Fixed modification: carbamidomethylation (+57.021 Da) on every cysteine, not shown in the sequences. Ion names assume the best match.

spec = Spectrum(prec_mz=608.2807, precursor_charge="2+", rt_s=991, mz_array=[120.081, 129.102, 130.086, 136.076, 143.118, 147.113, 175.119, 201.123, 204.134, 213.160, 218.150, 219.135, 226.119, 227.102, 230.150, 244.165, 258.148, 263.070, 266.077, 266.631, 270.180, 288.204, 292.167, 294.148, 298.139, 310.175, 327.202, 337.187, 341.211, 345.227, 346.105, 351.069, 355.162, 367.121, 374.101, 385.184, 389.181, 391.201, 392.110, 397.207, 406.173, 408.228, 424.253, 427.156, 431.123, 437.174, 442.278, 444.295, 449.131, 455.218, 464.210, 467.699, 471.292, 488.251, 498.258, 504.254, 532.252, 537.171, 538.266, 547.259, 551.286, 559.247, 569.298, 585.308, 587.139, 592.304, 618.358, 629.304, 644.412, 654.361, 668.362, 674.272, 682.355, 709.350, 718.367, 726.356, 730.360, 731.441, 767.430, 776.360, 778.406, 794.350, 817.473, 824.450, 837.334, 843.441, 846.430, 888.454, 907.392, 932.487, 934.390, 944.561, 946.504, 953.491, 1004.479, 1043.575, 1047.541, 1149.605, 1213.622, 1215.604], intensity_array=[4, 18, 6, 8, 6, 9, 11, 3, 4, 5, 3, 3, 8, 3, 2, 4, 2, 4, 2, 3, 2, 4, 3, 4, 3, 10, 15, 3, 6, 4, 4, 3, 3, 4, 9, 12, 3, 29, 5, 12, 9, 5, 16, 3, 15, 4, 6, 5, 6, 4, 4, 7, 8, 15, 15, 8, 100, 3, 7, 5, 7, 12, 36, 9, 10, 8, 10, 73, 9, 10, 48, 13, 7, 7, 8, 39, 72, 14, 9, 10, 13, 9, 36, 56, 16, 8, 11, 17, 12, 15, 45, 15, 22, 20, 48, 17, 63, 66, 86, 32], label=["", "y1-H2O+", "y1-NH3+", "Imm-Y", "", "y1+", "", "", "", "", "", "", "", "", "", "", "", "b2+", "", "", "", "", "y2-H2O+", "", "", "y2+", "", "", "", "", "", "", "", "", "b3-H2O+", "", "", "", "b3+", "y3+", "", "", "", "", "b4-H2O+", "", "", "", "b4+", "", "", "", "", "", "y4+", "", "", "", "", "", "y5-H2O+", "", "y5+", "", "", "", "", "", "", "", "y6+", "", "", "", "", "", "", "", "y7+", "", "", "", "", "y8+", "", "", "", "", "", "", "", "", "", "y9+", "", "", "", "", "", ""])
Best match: [+27.9949]-M[+15.9949]SEGVVATSYK
P(correct): 80%
Lower-ranked matches: M[+15.9949]S[+27.9949]EGVVATSYK (10%)
The doubt is over which residue is modified.
From protein: H/ACA ribonucleoprotein complex subunit (CHLRE_13g567850v5, A0A2K3CZF8) | Protein positions: 110-120

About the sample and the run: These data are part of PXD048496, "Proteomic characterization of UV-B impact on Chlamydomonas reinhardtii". The sample derives from Chlamydomonas reinhardtii. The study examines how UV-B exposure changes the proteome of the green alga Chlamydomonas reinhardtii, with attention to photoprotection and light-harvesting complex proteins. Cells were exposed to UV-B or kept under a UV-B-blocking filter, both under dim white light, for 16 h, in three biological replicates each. The sample: material: cells, membrane-enriched pellet; treatment: control (UV-B blocked); time: 16 h; medium: High Salt Medium. The enzyme used for digestion was trypsin. The instrument used was Q Exactive HF.